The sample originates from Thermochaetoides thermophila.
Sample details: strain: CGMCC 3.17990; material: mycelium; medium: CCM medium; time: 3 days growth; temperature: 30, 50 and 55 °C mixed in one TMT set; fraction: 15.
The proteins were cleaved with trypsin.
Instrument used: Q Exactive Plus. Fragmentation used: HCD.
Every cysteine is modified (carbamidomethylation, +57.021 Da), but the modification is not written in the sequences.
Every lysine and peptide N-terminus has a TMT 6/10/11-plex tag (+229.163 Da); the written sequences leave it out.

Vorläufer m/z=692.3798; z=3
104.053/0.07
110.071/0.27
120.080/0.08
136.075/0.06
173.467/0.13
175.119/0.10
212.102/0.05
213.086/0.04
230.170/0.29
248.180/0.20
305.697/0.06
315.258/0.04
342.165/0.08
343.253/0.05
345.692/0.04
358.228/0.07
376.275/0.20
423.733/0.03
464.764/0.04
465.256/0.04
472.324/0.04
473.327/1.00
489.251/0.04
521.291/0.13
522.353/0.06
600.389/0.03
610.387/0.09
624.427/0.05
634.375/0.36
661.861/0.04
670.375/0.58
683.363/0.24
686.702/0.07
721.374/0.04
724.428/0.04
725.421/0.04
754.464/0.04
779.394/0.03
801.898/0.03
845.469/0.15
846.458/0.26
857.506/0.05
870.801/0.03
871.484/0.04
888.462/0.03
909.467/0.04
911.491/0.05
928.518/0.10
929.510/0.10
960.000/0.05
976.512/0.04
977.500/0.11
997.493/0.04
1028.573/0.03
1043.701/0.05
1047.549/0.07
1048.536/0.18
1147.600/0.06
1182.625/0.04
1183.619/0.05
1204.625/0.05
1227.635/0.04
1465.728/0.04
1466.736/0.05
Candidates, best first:
#1 QYLPN[Deamidated]MAVGFNHPK | fairly confident, 85%
Modified residues: deamidation on N5; Calculated mass: 2074.1076 Da; Precursor error: +4.8 ppm; Bonds covered: 12 of 13; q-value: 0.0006; Protein match: Spermidine synthase-like protein (CTHT_0062570, G0SE62); Position in protein: 131-144; Measured neutral mass: 2074.118 Da; Residues the ladder does not order: P4-N5
Assignments: {"imm(M)": 104.053, "imm(H)": 110.071, "imm(F)": 120.080, "imm(Y)": 136.075, "internal PN[Deamidated]": 213.086, "intact tag": 230.170, "y_3²⁺": 305.697, "b_1": 358.228, "y_1": 376.275, "y_6²⁺": 464.764, "y_2": 473.327, "b_2": 521.291, "y_3": 610.387, "b_3": 634.375, "p-NH3³⁺": 686.702, "y_11²⁺": 721.374, "y_4": 724.428, "b_12²⁺": 801.898, "b_5": 846.458, "y_6-NH3": 911.491, "y_6": 928.518, "b_6": 977.500, "b_7": 1048.536, "b_8": 1147.600, "b_9": 1204.625, "b_11": 1465.728, "b_11 M+1": 1466.736}